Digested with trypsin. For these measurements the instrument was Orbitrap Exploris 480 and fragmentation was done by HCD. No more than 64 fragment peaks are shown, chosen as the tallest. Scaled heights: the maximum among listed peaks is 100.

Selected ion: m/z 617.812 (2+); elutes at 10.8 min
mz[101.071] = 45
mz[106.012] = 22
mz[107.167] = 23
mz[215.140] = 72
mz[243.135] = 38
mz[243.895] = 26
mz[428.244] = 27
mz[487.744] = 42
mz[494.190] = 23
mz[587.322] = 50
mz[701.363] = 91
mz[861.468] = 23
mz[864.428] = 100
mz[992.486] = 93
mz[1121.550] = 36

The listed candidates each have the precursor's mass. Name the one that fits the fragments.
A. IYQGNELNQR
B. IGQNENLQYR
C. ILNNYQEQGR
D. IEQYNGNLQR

Option D.

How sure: 99%
Ions assigned:
587.322: y5+
701.363: y6+
864.428: y7+
992.486: y8+
243.135: b2+
215.140: a2+
101.071: immonium Q